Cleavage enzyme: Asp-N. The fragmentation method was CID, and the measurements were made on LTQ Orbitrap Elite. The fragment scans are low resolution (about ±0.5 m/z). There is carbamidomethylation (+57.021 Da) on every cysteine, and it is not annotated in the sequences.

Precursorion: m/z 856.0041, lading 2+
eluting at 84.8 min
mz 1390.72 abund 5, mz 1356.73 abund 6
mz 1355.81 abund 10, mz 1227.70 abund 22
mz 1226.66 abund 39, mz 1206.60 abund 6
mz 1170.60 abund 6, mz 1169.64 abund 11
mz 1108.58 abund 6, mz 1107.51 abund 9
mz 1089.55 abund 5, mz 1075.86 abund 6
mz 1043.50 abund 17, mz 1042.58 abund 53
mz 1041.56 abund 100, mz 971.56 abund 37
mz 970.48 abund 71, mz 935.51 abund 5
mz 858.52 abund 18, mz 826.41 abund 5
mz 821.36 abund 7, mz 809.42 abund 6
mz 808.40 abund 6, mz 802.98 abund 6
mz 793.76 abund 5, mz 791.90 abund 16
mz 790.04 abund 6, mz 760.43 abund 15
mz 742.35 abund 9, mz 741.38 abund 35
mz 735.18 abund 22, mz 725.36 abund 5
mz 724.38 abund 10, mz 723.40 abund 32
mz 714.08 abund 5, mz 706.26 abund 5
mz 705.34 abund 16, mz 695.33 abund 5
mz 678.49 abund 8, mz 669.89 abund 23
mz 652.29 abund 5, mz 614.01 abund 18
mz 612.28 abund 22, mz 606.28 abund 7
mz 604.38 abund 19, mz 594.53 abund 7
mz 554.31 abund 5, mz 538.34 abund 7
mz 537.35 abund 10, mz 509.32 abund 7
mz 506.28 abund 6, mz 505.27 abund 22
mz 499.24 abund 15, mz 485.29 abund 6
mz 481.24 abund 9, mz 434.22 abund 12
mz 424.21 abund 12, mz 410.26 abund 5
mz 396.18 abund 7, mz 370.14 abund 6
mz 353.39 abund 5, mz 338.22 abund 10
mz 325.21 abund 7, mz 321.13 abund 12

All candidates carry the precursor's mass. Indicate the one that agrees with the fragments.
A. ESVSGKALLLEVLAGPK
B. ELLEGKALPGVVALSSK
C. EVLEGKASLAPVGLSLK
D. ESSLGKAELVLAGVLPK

B fits best.

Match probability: 98%
Explained peaks: 321.13 [y3] | 338.22 [b3-H2O] | 434.22 [y4] | 485.29 [b4] | 505.27 [y5] | 506.28 [y5 iso1] | 554.31 [b11(2+)] | 604.38 [y6] | 614.01 [y13(2+)] | 652.29 [b6-H2O] | 678.49 [y14(2+)] | 723.40 [b7-H2O] | 735.18 [y15(2+)] | 741.38 [b7] | 742.35 [b7 iso1] | 760.43 [y8] | 791.90 [y16(2+)] | 826.41 [a8] | 970.48 [y10] | 971.56 [y10 iso1] | 1041.56 [y11] | 1042.58 [y11 iso1] | 1089.55 [b11-H2O] | 1107.51 [b11] | 1108.58 [b11 iso1] | 1169.64 [y12] | 1170.60 [y12 iso1] | 1206.60 [b12] | 1226.66 [y13] | 1227.70 [y13 iso1] | 1355.81 [y14] | 1356.73 [y14 iso1] | 1390.72 [b14]